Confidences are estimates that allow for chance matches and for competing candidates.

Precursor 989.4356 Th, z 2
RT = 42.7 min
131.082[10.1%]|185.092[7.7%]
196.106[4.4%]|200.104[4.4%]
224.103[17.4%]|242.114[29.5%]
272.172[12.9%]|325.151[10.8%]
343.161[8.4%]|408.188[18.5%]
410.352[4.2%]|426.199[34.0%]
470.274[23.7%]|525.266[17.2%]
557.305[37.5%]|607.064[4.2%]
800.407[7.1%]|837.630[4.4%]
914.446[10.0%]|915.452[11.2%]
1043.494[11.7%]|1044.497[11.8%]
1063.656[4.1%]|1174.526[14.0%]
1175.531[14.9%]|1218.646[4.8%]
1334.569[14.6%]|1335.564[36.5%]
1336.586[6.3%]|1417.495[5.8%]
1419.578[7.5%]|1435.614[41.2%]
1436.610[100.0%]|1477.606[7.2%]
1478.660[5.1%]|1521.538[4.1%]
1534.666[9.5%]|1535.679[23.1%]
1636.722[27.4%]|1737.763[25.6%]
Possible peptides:
- (ac)-AQTTVTC(cam)MENGWSPTPR, 90%
Theoretical neutral mass: 1976.8720 Da | Intensity explained: 53% | Backbone bonds with an ion: 12 of 16 | Source protein: Complement factor H (CFH, P08603) | Location: 425-441 | Neutral mass: 1976.857 Da | Order not fixed by the main ion series: A1-Q2, G11-W12, P14-T15, P16-R17
Ions assigned: 185.092 = internal SP | 224.103 = b2-H2O | 242.114 = b2 | 272.172 = y2 | 325.151 = b3-H2O | 343.161 = b3 | 426.199 = b4-H2O | 470.274 = y4 | 525.266 = b5-H2O | 557.305 = y5 | 800.407 = y7 | 914.446 = y8 | 915.452 = y8 isotope | 1043.494 = y9 | 1044.497 = y9 isotope | 1174.526 = y10 | 1175.531 = y10 isotope | 1334.569 = y11 | 1435.614 = y12 | 1534.666 = y13

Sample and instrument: Organism: Homo sapiens. Protease for the digest: trypsin. Fragmentation: HCD.